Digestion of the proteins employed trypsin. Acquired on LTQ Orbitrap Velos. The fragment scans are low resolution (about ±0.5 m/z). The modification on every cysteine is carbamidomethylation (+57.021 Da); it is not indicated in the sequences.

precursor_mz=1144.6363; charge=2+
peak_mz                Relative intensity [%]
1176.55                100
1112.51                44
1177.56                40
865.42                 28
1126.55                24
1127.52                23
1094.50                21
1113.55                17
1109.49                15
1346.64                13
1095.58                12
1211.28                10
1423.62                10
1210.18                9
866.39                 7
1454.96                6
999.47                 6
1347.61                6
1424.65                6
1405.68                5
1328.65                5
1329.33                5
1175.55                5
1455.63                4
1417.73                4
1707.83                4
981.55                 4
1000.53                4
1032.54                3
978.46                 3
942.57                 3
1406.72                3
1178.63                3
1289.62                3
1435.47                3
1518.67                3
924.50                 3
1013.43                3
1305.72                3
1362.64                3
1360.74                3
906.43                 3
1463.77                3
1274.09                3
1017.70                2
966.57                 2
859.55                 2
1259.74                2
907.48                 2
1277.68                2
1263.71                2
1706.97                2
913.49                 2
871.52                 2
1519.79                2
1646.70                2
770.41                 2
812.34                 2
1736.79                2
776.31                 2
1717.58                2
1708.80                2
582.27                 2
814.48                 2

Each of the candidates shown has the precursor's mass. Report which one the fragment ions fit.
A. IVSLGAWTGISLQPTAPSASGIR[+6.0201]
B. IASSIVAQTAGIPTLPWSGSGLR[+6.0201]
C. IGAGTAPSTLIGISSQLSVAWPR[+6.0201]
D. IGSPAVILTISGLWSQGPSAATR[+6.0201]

B (IASSIVAQTAGIPTLPWSGSGLR[+6.0201]). Counting the matched b and y ions gives 2 for A, 19 for B, 1 for C and 1 for D.

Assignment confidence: confident
Assigned peaks:
  582.27 y6
  770.41 b8
  859.55 y17++
  865.42 y8
  866.39 y8 isotope
  871.52 b9
  924.50 b10-H2O
  942.57 b10
  978.46 y9
  981.55 b11-H2O
  999.47 b11
  1000.53 b11 isotope
  1094.50 b12-H2O
  1095.58 b12-H2O isotope
  1112.51 b12
  1113.55 b12 isotope
  1176.55 y11
  1177.56 y11 isotope
  1289.62 y12
  1328.65 y13-H2O
  1346.64 y13
  1347.61 y13 isotope
  1405.68 b15-H2O
  1417.73 y14
  1423.62 b15
  1424.65 b15 isotope
  1518.67 y15
  1519.79 y15 isotope
  1706.97 b17